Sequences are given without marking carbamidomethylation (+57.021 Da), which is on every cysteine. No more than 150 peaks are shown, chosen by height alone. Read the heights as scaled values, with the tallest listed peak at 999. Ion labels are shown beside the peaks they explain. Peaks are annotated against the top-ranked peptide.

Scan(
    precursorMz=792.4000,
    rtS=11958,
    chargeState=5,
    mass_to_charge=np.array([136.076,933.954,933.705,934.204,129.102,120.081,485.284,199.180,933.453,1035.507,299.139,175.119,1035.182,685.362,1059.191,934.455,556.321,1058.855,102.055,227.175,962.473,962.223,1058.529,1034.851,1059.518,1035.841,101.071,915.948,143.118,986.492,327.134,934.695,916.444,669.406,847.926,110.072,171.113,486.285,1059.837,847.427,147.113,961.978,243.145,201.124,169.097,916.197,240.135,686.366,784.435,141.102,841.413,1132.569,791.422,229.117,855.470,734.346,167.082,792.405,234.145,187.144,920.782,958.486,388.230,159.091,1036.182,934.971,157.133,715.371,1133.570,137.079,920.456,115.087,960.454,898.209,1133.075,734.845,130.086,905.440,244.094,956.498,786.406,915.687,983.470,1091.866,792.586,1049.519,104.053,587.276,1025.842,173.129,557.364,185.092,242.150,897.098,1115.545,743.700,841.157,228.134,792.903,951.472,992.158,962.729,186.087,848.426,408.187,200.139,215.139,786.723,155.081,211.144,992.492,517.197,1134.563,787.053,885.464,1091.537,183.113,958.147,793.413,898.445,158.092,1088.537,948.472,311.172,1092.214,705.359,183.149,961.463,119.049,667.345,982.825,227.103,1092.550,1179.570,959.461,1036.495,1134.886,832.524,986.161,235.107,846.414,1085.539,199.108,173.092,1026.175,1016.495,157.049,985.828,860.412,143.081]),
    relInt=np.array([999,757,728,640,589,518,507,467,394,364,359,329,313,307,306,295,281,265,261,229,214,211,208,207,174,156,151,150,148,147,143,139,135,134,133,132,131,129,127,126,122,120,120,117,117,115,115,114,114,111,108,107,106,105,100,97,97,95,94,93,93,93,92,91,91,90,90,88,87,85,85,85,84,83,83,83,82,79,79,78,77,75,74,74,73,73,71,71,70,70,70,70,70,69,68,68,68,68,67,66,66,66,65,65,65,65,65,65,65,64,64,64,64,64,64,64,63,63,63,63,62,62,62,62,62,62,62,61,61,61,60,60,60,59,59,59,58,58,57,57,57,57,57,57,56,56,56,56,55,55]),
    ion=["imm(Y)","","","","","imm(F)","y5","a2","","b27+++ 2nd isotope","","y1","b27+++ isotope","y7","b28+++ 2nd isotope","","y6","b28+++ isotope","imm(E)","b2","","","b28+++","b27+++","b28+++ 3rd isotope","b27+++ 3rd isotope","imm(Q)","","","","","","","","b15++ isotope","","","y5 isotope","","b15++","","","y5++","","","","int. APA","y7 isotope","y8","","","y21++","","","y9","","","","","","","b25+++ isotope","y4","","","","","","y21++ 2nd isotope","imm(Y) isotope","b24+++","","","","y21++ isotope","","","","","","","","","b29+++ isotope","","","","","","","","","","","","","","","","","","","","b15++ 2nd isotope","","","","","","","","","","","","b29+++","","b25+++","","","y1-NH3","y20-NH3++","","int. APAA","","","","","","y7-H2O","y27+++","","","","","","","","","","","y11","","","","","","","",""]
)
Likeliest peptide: LLAALDEERPGRQEDAEYQAFREAITEAVEAPAAAR with an M+1 precursor, 0.90
Share of listed intensity explained: 41%
From protein: Zinc finger CCCH-type with G patch domain-containing protein (ZGPAT, Q8N5A5)
Taxon: Homo sapiens
Measured neutral mass: 3956.964 Da (M+1 peak)
Order taken from the database: A3-R9, P10-D15, A16-A24, T26-E27

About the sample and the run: This one is from Homo sapiens. Sample details: material: peripheral blood mononuclear cells; treatment: inflammatory stimulation plus dexamethasone; extract: nuclear proteins; method: Q Exactive LC-MS/MS. For these spectra the fragmentation method was HCD.